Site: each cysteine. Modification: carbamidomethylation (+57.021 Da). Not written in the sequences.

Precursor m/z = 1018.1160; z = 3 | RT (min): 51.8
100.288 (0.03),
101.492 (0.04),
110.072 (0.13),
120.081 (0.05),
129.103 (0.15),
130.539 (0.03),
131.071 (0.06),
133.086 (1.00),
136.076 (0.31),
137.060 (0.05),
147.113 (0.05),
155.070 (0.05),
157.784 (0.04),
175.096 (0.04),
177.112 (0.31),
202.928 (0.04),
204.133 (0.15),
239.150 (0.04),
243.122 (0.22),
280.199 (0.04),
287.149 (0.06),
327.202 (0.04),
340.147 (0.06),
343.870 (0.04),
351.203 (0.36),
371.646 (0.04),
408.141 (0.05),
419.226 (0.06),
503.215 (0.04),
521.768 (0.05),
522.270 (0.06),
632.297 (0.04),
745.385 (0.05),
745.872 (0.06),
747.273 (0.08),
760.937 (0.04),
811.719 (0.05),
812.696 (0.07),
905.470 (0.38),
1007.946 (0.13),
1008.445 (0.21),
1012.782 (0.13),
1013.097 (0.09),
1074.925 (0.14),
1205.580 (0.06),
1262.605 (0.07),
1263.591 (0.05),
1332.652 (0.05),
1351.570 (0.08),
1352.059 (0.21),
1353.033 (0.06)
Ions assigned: 147.113: y1; 204.133: y2; 351.203: y3; 905.470: y9; 521.768: y10^2+; 1205.580: y11; 1262.605: y12; 745.385: y14^2+; 1007.946: y18^2+; 340.147: b3; 503.215: b4; 747.273: b6; 1351.570: b23^2+; 129.103: y1-H2O; 408.141: internal-YDE; 110.072: immonium H; 120.081: immonium F; 136.076: immonium Y; 1008.445: y18^2+ 13C
Leading candidate: [-17.0265]-QEVYDEYKSYCDNLGYHPLSAADFGK - probable, 90%
Modified residues: cyclisation to pyroglutamate on the N-terminus; Molecular formula: C137H190N32O46S; Error: +1.0 ppm; Source protein: DNA-binding protein RFX7 (RFX7, Q2KHR2); Residues: 127-152; Species: Homo sapiens; Precursor neutral mass: 3051.326 Da; Residues the ladder does not order: Q1-V3, D5-E6, Y7-K8, S9-D12, N13-L14, P18-D23

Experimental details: The sample is from Homo sapiens. The sample: strain: HEK293T; medium: DMEM with 10% fetal calf serum and 2 mM glutamine; method: Q Exactive, HCD, label-free. The protein sample was treated with trypsin for digestion. Fragmentation was carried out by HCD.